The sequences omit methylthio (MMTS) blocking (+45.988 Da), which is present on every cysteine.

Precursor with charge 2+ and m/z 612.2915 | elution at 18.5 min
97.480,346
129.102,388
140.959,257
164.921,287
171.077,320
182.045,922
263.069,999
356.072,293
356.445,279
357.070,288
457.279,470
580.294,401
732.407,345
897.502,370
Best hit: DM(+15.99)AGTM(+15.99)KPAAAK
Chance of being right: 0.90
PTMs: oxidation on M2 and oxidation on M6
Formula: C49H86N14O18S2
Theoretical neutral mass: 1222.5686 Da
Mass error: -0.1 ppm
Intensity explained: 44%
Identified fragments:
y5: 457.28
y7: 732.41
b2: 263.07
y1-H2O: 129.10
p-CH4SO^2+: 580.29

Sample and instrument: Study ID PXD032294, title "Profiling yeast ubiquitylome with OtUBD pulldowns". This one is from Saccharomyces cerevisiae. Recorded for this sample: material: whole cell lysate, affinity pulldown eluate; medium: YPD; time: mid-exponential phase. Enzymatic digestion was performed using trypsin. Acquisition was done on Q Exactive.